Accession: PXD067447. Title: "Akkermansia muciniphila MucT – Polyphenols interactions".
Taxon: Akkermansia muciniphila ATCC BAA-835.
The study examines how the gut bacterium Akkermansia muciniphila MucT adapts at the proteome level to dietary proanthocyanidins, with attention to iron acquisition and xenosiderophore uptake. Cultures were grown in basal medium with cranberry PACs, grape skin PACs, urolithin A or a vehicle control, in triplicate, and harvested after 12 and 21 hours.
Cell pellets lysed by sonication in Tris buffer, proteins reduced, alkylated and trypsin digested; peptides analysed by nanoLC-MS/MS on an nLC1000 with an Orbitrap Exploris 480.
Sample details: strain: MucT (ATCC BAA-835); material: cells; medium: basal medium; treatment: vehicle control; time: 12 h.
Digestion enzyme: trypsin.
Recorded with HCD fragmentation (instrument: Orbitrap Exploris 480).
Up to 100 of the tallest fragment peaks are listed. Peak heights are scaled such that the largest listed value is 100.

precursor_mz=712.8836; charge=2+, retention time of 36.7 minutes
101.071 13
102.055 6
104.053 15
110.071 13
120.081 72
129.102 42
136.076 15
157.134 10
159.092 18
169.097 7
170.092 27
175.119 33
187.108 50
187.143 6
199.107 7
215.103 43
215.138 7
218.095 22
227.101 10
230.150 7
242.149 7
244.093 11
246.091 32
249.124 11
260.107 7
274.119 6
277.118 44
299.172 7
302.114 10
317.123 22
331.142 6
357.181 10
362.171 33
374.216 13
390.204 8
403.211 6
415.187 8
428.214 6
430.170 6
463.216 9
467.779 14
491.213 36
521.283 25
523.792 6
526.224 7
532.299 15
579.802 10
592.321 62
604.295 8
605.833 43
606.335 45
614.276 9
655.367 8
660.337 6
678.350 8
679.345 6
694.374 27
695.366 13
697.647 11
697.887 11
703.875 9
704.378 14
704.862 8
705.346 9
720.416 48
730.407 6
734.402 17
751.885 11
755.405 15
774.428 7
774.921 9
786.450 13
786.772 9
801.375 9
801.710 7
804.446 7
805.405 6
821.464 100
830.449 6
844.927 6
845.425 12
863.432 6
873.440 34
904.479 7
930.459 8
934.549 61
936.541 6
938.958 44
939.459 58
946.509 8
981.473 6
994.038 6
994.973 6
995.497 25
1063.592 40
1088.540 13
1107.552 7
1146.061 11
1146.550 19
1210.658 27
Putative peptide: DVFELTKAFAQR (secure, 99%)
Modified residues: none
Molecular formula: C65H101N17O19
Precursor error: +4.7 ppm
Bonds covered: 10 of 11
Organism: Akkermansia muciniphila
Precursor neutral mass: 1423.753 Da
Residues the ladder does not order: A10-Q11
Interpreted peaks:
101.071	Imm-Q
102.055	Imm-E
120.081	Imm-F
175.119	y1
187.108	a2
187.143	internal-LT-28
215.103	b2
215.138	internal-LT
230.150	internal-TK
249.124	internal-FE-28
277.118	internal-FE
362.171	b3
374.216	y3
390.204	internal-FEL
463.216	a4
467.779	y8^2
491.213	b4
521.283	y4
532.299	y9^2
592.321	y5
604.295	b5
605.833	y10^2
606.335	y10^2 M+1
655.367	y11^2
703.875	precursor-18^2
704.378	precursor-18^2 M+1
705.346	b6
720.416	y6
821.464	y7
904.479	b8
934.549	y8
1063.592	y9
1210.658	y10